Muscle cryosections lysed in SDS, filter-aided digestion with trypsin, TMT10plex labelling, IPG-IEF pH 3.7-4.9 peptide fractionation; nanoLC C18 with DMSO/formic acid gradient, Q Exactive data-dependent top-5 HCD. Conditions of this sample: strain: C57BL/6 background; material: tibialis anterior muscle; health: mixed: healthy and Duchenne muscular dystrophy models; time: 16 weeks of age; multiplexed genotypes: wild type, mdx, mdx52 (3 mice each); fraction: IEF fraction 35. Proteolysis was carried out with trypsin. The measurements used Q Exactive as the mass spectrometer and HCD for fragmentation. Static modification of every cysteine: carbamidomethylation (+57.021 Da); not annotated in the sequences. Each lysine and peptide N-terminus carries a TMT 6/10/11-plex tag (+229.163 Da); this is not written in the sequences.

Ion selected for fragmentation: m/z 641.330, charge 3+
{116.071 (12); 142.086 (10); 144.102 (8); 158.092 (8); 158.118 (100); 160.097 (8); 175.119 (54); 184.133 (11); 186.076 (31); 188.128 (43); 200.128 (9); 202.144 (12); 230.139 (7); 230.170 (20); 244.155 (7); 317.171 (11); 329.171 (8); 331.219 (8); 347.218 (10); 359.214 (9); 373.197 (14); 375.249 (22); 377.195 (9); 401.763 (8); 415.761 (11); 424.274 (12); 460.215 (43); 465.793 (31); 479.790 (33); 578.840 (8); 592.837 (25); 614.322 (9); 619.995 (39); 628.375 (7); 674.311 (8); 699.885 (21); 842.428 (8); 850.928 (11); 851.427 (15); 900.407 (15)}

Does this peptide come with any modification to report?
Yes. To be listed: oxidation on M9.

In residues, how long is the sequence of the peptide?
The peptide has 12 residues.

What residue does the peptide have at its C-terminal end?
Arginine (R).

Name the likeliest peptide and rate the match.
EKNQPEVDM(ox)SDR
Reliability: 0.99

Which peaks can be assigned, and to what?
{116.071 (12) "unknown"; 142.086 (10) "unknown"; 144.102 (8) "unknown"; 158.092 (8) "y1-NH3"; 158.118 (100) "unknown"; 160.097 (8) "unknown"; 175.119 (54) "y1"; 184.133 (11) "unknown"; 186.076 (31) "unknown"; 188.128 (43) "unknown"; 200.128 (9) "unknown"; 202.144 (12) "unknown"; 230.139 (7) "unknown"; 230.170 (20) "cleaved tag"; 244.155 (7) "unknown"; 317.171 (11) "unknown"; 329.171 (8) "unknown"; 331.219 (8) "a1"; 347.218 (10) "unknown"; 359.214 (9) "b1"; 373.197 (14) "unknown"; 375.249 (22) "unknown"; 377.195 (9) "unknown"; 401.763 (8) "unknown"; 415.761 (11) "b3(2+)"; 424.274 (12) "unknown"; 460.215 (43) "y4-CH4SO"; 465.793 (31) "unknown"; 479.790 (33) "b4(2+)"; 578.840 (8) "unknown"; 592.837 (25) "b6(2+)"; 614.322 (9) "unknown"; 619.995 (39) "precursor-CH4SO(3+)"; 628.375 (7) "unknown"; 674.311 (8) "y6-CH4SO"; 699.885 (21) "b8(2+)"; 842.428 (8) "unknown"; 850.928 (11) "unknown"; 851.427 (15) "unknown"; 900.407 (15) "y8-CH4SO"}

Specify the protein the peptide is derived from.
Ras suppressor protein 1 (Rsu1, Q01730), residues 14 to 25.

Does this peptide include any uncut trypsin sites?
Missed sites: 1, after K2.